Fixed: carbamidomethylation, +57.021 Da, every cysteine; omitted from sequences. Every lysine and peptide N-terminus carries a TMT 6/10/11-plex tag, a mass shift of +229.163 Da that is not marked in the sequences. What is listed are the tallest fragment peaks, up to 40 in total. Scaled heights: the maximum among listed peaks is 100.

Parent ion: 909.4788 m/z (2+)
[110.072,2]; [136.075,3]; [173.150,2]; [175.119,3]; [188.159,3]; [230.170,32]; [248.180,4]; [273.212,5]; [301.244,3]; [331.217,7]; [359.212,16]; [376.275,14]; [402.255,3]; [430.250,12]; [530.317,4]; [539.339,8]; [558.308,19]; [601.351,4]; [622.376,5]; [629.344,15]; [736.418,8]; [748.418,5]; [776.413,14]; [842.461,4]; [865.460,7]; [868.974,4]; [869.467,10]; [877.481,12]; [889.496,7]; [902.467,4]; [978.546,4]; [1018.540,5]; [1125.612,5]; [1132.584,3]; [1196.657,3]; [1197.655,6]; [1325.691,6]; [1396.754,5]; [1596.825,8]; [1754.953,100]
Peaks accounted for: 376.28 is y1+ | 539.34 is y2+ | 359.21 is b1+ | 430.25 is b2+ | 558.31 is b3+ | 629.34 is b4+ | 776.41 is b5+ | 889.50 is b6+ | 1018.54 is b7+ | 1132.58 is b8+ | 622.38 is y3-CH4SO+ | 736.42 is y4-CH4SO+ | 865.46 is y5-CH4SO+ | 978.55 is y6-CH4SO+ | 1125.61 is y7-CH4SO+ | 1196.66 is y8-CH4SO+ | 331.22 is a1+ | 402.26 is a2+ | 530.32 is a3+ | 601.35 is a4+ | 748.42 is a5+ | 877.48 is p-CH4SO++ | 136.08 is Imm-Y | 230.17 is cleaved tag
Assignment: EAQAFIENM(+15.99)YK
Est. probability: 0.99
Formula: C76[13C]8H130N16[15N]2O24S
Monoisotopic mass: 1816.9435 Da
Error: -0.3 ppm
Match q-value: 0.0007
Order not fixed by the main ion series: none

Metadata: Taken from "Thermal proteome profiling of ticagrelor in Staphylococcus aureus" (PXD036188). The biological source of the sample is Staphylococcus aureus. Sample details: tmt mix: ticagrelor doses and temperatures (2D thermal proteome profiling). Protease for the digest: trypsin. Recorded on Q Exactive.